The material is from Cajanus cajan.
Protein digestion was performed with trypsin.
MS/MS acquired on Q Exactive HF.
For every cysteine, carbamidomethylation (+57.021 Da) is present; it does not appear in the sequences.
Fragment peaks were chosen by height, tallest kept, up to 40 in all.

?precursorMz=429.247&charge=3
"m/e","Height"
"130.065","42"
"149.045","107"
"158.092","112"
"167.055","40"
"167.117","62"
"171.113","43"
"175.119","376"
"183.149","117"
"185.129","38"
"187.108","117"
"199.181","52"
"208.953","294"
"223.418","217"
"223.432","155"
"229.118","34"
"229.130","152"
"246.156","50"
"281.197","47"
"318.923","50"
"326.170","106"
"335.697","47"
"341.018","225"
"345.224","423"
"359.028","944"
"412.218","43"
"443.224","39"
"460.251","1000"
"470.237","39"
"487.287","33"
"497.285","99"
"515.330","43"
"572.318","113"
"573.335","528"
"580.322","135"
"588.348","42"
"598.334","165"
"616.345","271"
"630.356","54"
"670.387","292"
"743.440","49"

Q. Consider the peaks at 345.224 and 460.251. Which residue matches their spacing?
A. Difference 115.027, in line with aspartate (D) (residue mass 115.027).

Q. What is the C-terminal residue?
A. R, arginine.

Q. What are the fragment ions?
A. 175.12: y1, 246.16: y2, 345.22: y3, 460.25: y4, 573.34: y5, 670.39: y6, 335.70: y6^2+, 158.09: b2^2+, 616.35: b5, 229.13: y2-17, 443.22: y4-17, 497.29: b4-18, 598.33: b5-18, 588.35: a5, 171.11: VA internal, 229.12: LD internal, 326.17: PLD internal

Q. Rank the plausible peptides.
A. KWLSTPLDVAR (99%)

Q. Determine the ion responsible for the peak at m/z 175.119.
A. The ion at m/z 175.119 is y1, corresponding to the last residue (R), charge 1+.